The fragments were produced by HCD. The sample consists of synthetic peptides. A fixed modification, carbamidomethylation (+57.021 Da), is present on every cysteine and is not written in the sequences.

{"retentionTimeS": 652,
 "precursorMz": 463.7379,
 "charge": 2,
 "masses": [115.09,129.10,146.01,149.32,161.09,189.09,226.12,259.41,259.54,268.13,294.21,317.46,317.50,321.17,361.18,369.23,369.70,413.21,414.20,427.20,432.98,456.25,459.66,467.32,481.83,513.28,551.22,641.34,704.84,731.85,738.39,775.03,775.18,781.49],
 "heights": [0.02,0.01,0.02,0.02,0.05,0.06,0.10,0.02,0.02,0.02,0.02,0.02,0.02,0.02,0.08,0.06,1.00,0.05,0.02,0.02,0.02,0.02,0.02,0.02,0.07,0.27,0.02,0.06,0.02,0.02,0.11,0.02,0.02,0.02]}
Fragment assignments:
| m/z | ion |
|---|---|
| 369.23 | y3 +PPR |
| 456.25 | y4 +S |
| 513.28 | y5 +G |
| 641.34 | y6 +Q |
| 321.17 | y6++ |
| 738.39 | y7 +P |
| 369.70 | y7++ |
| 413.21 | y8++ +S |
| 189.09 | b2 +TS |
| 414.20 | b4 +PQ |
| 361.18 | y7-NH3++ |
| 268.13 | b3-H2O |
| 161.09 | a2 |
| 226.12 | int. PQ |
Ranked matches:
1. TSPQGSPPR (0.99)
Chemical formula: C38H63N13O14 | Theoretical neutral mass: 925.4617 Da | Precursor error: -0.5 ppm | Explained intensity: 82% | Bonds covered: 6 of 8 | Neutral mass: 925.461 Da | Order not shown by the fragments: P7-R9